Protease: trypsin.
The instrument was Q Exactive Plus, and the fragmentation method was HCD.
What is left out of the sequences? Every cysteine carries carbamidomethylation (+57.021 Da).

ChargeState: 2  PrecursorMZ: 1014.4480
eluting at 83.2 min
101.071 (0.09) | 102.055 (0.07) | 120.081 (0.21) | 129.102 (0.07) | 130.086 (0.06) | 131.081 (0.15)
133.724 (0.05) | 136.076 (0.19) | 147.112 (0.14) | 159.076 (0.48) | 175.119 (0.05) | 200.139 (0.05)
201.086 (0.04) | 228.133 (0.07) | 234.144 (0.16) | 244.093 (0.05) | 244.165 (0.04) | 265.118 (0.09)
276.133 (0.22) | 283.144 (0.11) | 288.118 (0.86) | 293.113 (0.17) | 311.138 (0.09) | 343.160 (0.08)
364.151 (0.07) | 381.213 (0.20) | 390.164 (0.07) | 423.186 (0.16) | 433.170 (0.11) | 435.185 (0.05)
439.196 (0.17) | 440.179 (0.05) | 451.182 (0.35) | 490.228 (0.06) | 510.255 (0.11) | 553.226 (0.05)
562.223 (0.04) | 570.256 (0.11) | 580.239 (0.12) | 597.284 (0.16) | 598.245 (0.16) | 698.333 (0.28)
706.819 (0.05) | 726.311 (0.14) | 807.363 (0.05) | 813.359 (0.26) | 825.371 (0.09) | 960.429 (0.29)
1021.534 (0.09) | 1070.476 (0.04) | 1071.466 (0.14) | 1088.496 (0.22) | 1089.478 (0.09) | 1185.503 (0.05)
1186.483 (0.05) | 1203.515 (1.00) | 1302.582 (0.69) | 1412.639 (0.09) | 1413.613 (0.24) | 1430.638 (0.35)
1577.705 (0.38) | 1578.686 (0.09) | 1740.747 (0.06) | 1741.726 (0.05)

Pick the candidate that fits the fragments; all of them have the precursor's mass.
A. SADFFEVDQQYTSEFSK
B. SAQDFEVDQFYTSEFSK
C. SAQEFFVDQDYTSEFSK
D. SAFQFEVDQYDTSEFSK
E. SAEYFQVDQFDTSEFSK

It is E, SAEYFQVDQFDTSEFSK.

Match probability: 99%
Fragment annotation: 101.07 -> Imm-Q, 102.06 -> Imm-E, 120.08 -> Imm-F, 129.10 -> y1-H2O, 130.09 -> y1-NH3, 131.08 -> a2, 136.08 -> Imm-Y, 147.11 -> y1, 159.08 -> b2, 200.14 -> internal QV-CO, 201.09 -> internal AE, 228.13 -> internal QV, 234.14 -> y2, 244.09 -> internal DQ, 265.12 -> internal EY-CO, 276.13 -> internal FQ, 283.14 -> internal YF-CO, 288.12 -> b3, 293.11 -> internal EY, 311.14 -> internal YF, 343.16 -> internal QVD, 364.15 -> internal AEY, 381.21 -> y3, 423.19 -> a4, 433.17 -> b4-H2O, 439.20 -> internal YFQ, 440.18 -> internal EYF, 451.18 -> b4, 490.23 -> internal FQVD, 510.26 -> y4, 570.26 -> a5, 580.24 -> b5-H2O, 597.28 -> y5, 598.25 -> b5, 698.33 -> y6, 706.82 -> y12-H2O++, 726.31 -> b6, 807.36 -> b7-H2O, 813.36 -> y7, 825.37 -> b7, 960.43 -> y8, 1070.48 -> y9-H2O, 1071.47 -> y9-NH3, 1088.50 -> y9, 1185.50 -> y10-H2O, 1186.48 -> y10-NH3, 1203.52 -> y10, 1302.58 -> y11, 1412.64 -> y12-H2O, 1430.64 -> y12, 1577.71 -> y13